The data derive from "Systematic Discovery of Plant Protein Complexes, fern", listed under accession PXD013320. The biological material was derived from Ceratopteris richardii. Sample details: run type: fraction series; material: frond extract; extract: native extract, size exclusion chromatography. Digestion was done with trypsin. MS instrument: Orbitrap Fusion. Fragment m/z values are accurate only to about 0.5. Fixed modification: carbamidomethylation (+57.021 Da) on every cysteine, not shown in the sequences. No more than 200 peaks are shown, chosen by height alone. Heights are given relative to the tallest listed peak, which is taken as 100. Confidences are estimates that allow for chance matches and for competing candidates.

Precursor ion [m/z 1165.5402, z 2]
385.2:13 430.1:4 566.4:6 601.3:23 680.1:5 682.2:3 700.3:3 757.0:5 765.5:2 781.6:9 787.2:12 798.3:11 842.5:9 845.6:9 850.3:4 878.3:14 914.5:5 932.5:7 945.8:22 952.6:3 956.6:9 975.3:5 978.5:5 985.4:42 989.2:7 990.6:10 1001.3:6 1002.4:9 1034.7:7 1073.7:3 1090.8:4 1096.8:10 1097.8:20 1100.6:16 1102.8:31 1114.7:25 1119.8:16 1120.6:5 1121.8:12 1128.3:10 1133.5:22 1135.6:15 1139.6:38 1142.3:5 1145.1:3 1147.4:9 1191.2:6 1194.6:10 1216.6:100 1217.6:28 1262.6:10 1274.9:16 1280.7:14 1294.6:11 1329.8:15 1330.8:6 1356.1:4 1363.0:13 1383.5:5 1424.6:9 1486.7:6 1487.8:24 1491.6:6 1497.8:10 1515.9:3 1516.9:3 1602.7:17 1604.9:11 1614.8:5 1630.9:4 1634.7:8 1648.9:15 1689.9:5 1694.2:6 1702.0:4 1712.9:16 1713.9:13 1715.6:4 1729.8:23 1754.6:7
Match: NDEASEGINALPSSTGSVPDDVR 90%
Calculated monoisotopic mass: 2329.0670 Da
Precursor error: -0.5 ppm
Share of listed intensity explained: 41%
Backbone bonds with an ion: 8 of 22
Order taken from the database: N1-A4, S5-A10, G16-S17, P19-R23
Peaks accounted for: 430.1 b4 | 601.3 y5 | 700.3 y6 | 798.3 b8-18 | 945.8 y9 | 1102.8 y11-17 | 1114.7 b11 | 1119.8 y11 | 1120.6 y11 13C | 1194.6 b12-17 | 1216.6 y12 | 1217.6 y12 13C | 1280.7 b13-18 | 1329.8 y13 | 1330.8 y13 13C | 1486.7 b15 | 1497.8 y15-17 | 1515.9 a16 | 1630.9 b17 | 1712.9 b18-17 | 1713.9 b18-17 13C | 1729.8 b18